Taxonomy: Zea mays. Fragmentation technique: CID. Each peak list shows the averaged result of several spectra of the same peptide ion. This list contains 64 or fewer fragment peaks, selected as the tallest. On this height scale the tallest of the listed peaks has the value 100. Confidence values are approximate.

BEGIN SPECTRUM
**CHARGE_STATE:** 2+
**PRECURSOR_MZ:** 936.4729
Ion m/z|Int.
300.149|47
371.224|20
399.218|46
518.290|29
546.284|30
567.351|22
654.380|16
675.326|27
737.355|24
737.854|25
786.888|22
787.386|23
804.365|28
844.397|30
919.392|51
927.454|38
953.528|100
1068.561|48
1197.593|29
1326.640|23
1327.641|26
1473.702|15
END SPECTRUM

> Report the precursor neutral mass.
1870.931 Da, which is the difference m/z − 1.00728 multiplied by 2.

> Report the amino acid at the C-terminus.
That is lysine (K).

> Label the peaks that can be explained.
{"y5+": 567.35, "y6+": 654.38, "y9+": 953.53, "y10+": 1068.56, "y11+": 1197.59, "y12+": 1326.64, "y13+": 1473.70, "y13++": 737.36, "y14++": 786.89, "y15++": 844.40, "b3+": 300.15, "b4+": 399.22, "b5+": 546.28, "b6+": 675.33, "b7+": 804.37, "b8+": 919.39, "a4+": 371.22, "a5+": 518.29, "parent-H2O++": 927.45, "y13++ isotope": 737.85, "y14++ isotope": 787.39, "y12+ isotope": 1327.64}

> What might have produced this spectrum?
ALDVFEEDPTTSGILHK (confidence 0.99)